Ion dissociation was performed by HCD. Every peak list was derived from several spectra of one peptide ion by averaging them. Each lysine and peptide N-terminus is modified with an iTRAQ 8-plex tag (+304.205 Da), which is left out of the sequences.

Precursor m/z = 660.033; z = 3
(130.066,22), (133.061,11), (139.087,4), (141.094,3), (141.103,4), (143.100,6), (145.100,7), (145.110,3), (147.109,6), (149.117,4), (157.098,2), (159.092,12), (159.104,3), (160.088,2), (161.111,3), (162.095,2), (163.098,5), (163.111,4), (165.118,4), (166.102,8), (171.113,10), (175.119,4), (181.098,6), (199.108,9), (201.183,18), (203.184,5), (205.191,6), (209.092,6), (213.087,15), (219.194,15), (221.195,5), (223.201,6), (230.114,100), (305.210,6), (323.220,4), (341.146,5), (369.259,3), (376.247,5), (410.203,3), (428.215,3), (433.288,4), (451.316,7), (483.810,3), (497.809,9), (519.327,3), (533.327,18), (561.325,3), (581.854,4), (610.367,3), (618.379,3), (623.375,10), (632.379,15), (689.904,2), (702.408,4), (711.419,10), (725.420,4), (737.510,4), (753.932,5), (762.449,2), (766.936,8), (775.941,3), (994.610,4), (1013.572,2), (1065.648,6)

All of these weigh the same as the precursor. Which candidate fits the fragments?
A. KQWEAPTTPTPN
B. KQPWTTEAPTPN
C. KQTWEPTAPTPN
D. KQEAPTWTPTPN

Option D. How many b and y ions match? 8 for A, 7 for B, 9 for C and 14 for D.

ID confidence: 99%
Peak labels: {"y2": 230.114, "b4^2": 533.327, "b6^2": 632.379, "y2-17": 213.087, "imm(W)": 159.092, "y1": 133.061, "b6-18^2": 623.375, "int. PT-28": 171.113, "b3^2": 497.809, "int. PT": 199.108, "b8-18^2": 766.936, "intact tag": 305.210, "b4": 1065.648, "int. PT-18": 181.098, "b1": 737.510, "b3": 994.610, "b2^2": 433.288, "b5^2": 581.854, "b7^2": 725.420, "b8^2": 775.941, "y4-18": 410.203, "b1^2": 369.259, "y4": 428.215}